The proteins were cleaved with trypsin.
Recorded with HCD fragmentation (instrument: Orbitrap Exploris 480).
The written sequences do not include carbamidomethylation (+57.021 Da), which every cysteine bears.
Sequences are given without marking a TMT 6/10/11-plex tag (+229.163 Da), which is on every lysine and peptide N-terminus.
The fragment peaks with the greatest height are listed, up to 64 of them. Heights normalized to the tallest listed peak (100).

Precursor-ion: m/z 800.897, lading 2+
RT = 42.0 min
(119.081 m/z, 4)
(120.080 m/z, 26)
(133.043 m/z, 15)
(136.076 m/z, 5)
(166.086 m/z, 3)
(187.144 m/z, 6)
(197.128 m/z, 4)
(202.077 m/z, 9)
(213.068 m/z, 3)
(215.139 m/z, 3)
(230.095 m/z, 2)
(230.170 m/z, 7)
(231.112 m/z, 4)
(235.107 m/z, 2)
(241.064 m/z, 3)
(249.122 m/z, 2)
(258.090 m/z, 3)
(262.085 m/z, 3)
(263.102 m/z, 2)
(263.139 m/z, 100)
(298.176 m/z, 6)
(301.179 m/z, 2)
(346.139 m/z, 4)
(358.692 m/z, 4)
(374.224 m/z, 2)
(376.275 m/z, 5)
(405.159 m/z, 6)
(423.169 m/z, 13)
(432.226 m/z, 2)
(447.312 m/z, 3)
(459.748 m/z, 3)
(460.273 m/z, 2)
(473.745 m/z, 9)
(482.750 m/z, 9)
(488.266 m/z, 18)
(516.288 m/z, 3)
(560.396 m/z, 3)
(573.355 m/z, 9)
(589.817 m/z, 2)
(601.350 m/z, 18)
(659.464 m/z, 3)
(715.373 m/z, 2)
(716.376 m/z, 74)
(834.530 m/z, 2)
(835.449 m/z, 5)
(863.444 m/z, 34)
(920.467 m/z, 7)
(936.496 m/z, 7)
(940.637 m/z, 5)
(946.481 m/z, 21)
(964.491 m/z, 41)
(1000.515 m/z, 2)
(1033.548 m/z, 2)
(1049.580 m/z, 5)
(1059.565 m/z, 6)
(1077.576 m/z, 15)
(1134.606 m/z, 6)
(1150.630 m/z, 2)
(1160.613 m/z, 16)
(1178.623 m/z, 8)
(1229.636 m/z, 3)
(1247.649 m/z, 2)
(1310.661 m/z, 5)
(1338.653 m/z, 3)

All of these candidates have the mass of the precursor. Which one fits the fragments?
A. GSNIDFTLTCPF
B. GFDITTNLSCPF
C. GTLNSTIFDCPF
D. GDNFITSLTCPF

GSNIDFTLTCPF (A).

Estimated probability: 99%
Ions assigned: 120.080: imm. F | 133.043: imm. C(cam) | 166.086: y1 | 187.144: internal TL-CO | 197.128: internal TL-H2O | 215.139: internal TL | 230.095: internal CP-CO | 230.170: cleaved tag | 231.112: internal FT-H2O | 235.107: internal DF-CO | 249.122: internal FT | 258.090: internal CP | 262.085: internal TC | 263.102: internal DF | 263.139: y2 | 374.224: b2 | 405.159: y3-H2O | 423.169: y3 | 460.273: a3 | 488.266: b3 | 573.355: a4 | 601.350: b4 | 716.376: b5 | 835.449: a6 | 863.444: b6 | 936.496: a7 | 946.481: b7-H2O | 964.491: b7 | 1049.580: a8 | 1059.565: b8-H2O | 1077.576: b8 | 1150.630: a9 | 1160.613: b9-H2O | 1178.623: b9 | 1310.661: a10 | 1338.653: b10